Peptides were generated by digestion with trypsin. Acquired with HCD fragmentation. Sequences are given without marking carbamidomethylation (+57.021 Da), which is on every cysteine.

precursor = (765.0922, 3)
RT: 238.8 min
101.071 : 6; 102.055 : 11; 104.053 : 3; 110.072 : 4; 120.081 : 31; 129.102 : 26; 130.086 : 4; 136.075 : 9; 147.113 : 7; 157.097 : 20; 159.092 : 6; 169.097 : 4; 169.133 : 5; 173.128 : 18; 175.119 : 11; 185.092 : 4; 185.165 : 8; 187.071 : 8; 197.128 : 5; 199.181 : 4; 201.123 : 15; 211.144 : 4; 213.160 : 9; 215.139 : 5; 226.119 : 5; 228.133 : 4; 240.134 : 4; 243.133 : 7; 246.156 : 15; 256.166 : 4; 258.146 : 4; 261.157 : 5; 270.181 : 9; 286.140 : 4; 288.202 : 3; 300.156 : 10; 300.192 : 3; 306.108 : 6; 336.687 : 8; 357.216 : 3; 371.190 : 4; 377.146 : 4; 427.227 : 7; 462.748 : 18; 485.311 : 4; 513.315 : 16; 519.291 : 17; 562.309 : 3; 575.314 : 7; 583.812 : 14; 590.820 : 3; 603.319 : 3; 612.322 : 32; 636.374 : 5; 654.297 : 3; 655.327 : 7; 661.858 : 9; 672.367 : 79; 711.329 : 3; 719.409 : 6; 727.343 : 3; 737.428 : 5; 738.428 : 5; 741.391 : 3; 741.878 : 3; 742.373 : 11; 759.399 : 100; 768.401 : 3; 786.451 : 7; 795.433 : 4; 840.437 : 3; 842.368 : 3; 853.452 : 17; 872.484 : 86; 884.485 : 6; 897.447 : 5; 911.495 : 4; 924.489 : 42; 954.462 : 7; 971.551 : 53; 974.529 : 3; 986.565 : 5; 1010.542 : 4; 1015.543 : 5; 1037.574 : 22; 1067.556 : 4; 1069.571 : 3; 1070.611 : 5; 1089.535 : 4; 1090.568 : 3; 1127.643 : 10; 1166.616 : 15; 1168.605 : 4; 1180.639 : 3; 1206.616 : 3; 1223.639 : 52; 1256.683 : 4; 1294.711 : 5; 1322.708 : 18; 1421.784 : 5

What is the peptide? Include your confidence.
1. [+43.0058]-LLSRPQDALEGVVLSPSLEAR (prob. 0.99)

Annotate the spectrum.
y7 = 759.399, y8 = 872.484, y6 = 672.367, y9 = 971.551, b11 = 1223.639, b8 = 924.489, b11++ = 612.322, a1 = 129.102, b9 = 1037.574, b1 = 157.097, b12 = 1322.708, int LS-CO = 173.128, b8++ = 462.748, b9++ = 519.291, b7 = 853.452, b4 = 513.315, int LS = 201.123, b10 = 1166.616, y2 = 246.156, b10++ = 583.812, y1 = 175.119, y7-NH3 = 742.373, imm(E) = 102.055, y11 = 1127.643, int DAL = 300.156, b2 = 270.181, int VL = 213.160, b12++ = 661.858, y6++ = 336.687, int DA = 187.071, int VL-CO = 185.165, b7++ = 427.227, y5 = 575.314, int LE = 243.133, imm(Q) = 101.071, b6 = 738.428, int PQ = 226.119, b19-H2O++ = 1015.543, y10 = 1070.611, b13 = 1421.784, a12 = 1294.711, int LE-CO = 215.139, int EGV = 286.140, int GVV = 256.166, int ALEG = 371.190, y12 = 1256.683, int SP = 185.092, int VLS = 300.192, b3 = 357.216, y7-H2O = 741.391, b11-NH3 = 1206.616, b11-H2O++ = 603.319